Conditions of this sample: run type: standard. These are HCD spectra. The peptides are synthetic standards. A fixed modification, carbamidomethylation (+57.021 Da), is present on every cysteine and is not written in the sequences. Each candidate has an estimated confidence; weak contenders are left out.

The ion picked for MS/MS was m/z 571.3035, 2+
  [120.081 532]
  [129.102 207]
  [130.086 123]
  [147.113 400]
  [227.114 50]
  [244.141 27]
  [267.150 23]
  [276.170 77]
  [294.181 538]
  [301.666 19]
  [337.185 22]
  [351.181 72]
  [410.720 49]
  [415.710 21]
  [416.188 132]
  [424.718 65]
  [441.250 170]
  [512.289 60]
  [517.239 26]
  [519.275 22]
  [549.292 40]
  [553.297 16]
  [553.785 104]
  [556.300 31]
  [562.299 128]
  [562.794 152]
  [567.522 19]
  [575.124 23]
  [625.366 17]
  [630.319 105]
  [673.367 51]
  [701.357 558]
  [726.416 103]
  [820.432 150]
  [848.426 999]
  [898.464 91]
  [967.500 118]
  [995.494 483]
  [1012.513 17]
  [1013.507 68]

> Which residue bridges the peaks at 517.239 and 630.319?
The residue matching the gap of 113.080 is leucine or isoleucine (L/I), residue mass 113.084.

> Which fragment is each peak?
mz,ion
147.113,y1+
294.181,y2+
441.250,y3+
512.289,y4+
625.366,y5+
726.416,y6+
898.464,y8+
244.141,b2+
416.188,b4+
517.239,b5+
630.319,b6+
701.357,b7+
351.181,b7++
848.426,b8+
424.718,b8++
995.494,b9+
129.102,y1-H2O+
130.086,y1-NH3+
276.170,y2-H2O+
519.275,y9-NH3++
227.114,b2-NH3+
415.710,b8-H2O++
673.367,a7+
820.432,a8+
967.500,a9+
562.299,precursor-H2O++
562.794,precursor-NH3++
120.081,Imm-F

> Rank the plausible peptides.
SRGDTLAFFK
Conf.: 99%

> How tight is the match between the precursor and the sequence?
Error -0.3 ppm vs. calculated m/z 571.3037.